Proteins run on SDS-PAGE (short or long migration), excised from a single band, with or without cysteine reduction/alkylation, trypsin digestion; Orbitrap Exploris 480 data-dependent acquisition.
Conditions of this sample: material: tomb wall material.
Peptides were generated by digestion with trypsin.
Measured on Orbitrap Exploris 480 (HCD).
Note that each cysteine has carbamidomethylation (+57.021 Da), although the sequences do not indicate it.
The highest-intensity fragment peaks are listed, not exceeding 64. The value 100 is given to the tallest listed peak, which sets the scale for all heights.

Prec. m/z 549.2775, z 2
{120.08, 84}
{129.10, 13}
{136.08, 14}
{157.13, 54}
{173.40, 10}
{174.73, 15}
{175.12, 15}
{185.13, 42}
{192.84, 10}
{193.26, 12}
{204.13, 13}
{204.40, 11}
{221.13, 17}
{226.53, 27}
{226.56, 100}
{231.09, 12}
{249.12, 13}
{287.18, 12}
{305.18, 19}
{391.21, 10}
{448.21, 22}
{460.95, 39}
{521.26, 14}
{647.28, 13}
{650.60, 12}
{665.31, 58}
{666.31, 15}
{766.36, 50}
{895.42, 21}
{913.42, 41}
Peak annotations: y2 (204.13), y3 (305.18), y5 (521.26), y7 (665.31), y8 (766.36), y9 (913.42), b2 (185.13), y1-H2O (129.10), y9-H2O (895.42), y9-H2O^2 (448.21), a2 (157.13), int(FT-CO) (221.13), int(FT) (249.12), imm(F) (120.08)
Candidates: {"LAFTGSTDTGK": "high"}
Mods: none
Error: +0.4 ppm
Bonds covered: 6 of 10
Order not fixed by the main ion series: L1-A2, G5-S6, T7-D8, G10-K11